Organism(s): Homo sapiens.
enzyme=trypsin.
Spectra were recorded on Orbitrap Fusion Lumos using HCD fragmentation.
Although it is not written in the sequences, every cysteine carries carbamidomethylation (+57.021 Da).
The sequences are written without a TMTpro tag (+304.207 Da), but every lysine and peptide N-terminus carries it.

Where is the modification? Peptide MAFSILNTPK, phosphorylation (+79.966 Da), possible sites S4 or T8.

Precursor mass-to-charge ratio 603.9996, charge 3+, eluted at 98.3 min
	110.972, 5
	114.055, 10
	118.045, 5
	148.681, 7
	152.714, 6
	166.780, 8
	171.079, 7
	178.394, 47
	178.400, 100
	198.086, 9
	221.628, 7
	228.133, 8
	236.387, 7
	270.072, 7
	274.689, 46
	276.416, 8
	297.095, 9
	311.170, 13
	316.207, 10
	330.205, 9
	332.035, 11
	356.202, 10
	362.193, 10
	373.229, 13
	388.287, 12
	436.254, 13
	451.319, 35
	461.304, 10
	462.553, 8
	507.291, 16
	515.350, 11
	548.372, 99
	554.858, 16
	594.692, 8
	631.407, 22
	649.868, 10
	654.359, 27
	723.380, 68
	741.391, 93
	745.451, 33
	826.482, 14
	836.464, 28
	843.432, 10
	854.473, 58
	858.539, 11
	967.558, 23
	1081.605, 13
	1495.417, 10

The site that agrees with b4 at 741.391, b5 at 854.473 and b6 at 967.558 is T8 and not S4. The modification is located at T8, i.e. MAFSILNT[+79.9663]PK.

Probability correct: 99%
Identified fragments: 451.32 y1, 548.37 y2, 274.69 y2^2, 843.43 y4, 436.25 b1, 507.29 b2, 654.36 b3, 741.39 b4, 854.47 b5, 967.56 b6, 1081.61 b7, 631.41 y3-H3PO4, 316.21 y3-H3PO4^2, 745.45 y4-H3PO4, 373.23 y4-H3PO4^2, 858.54 y5-H3PO4, 723.38 b4-H2O, 836.46 b5-H2O, 826.48 a5, 228.13 int LN